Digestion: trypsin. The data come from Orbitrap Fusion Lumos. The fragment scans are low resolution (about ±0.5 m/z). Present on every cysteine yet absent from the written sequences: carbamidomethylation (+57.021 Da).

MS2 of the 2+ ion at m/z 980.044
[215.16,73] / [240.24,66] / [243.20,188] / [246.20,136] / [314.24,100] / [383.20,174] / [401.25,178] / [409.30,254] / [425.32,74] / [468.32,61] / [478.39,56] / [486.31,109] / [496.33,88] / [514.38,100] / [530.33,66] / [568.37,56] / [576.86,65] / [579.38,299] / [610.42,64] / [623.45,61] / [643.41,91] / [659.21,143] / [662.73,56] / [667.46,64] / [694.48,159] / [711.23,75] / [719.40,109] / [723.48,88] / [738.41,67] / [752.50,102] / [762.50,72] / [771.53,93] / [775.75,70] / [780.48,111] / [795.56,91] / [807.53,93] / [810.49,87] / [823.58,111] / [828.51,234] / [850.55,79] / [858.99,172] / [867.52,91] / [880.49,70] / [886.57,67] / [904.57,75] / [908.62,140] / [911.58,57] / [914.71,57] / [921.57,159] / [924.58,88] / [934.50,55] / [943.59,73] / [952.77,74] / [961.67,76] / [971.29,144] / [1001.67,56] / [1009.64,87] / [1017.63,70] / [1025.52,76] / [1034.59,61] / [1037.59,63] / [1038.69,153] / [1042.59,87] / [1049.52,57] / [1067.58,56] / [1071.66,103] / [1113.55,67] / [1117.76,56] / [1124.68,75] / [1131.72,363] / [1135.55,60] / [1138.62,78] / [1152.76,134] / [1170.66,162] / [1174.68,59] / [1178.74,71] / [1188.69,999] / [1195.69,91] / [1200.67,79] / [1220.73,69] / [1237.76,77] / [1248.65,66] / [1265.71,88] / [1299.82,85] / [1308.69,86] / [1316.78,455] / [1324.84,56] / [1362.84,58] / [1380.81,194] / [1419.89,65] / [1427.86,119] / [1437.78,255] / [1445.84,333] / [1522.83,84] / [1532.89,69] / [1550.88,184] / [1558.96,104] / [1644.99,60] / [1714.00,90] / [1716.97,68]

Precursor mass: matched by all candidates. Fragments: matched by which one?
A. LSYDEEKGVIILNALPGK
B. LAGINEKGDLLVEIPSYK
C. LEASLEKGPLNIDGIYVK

LEASLEKGPLNIDGIYVK, listed as C.

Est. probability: 99%
Marked peaks:
a2: 215.16
b2: 243.20
y2: 246.20
b3: 314.24
b4-H2O: 383.20
b4: 401.25
y3: 409.30
a5: 486.31
b5-H2O: 496.33
b5: 514.38
y5: 579.38
b6: 643.41
y12^2+: 659.21
y6: 694.48
b14^2+: 719.40
y13^2+: 723.48
b7: 771.53
y7: 807.53
b8-H2O: 810.49
y15^2+: 823.58
b8: 828.51
y16^2+: 858.99
y8-NH3: 904.57
b9-NH3: 908.62
y8: 921.57
parent-H2O^2+: 971.29
y9-NH3: 1017.63
y9: 1034.59
b10: 1038.69
a11: 1124.68
y10: 1131.72
b11-NH3: 1135.55
b11: 1152.76
y11-H2O: 1170.66
y11: 1188.69
a12: 1237.76
b12-NH3: 1248.65
b12: 1265.71
y12-NH3: 1299.82
y12: 1316.78
b13-H2O: 1362.84
b13: 1380.81
b14-H2O: 1419.89
y13-H2O: 1427.86
b14: 1437.78
y13: 1445.84
b15-H2O: 1532.89
b15: 1550.88
y14: 1558.96
b16: 1714.00
y16: 1716.97